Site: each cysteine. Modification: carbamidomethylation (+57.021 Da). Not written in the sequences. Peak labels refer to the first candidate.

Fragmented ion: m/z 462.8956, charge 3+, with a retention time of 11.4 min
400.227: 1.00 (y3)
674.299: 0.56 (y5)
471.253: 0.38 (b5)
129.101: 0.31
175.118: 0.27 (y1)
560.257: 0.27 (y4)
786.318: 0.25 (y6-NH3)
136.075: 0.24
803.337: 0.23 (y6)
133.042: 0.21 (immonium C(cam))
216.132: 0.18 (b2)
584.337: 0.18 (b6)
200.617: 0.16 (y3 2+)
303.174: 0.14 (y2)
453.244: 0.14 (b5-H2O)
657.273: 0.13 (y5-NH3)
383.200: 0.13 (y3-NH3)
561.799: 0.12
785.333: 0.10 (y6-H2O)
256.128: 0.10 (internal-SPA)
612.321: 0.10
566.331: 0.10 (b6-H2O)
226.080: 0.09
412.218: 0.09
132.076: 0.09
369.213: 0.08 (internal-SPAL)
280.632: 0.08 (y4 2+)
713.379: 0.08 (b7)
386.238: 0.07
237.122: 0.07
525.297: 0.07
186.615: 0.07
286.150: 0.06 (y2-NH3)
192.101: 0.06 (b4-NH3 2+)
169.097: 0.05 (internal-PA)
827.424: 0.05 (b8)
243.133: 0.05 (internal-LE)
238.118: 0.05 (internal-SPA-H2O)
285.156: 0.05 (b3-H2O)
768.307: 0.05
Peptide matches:
- SKSPALENCPQR (90%)
Modifications: only the fixed ones
Formula: C56H95N19O20S
Matched intensity: 79%
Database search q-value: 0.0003
Stretches of unproven order: S1-K2, S3-A5

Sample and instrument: Digestion enzyme: trypsin. Mass spectrometer Orbitrap Exploris 480, fragmentation HCD.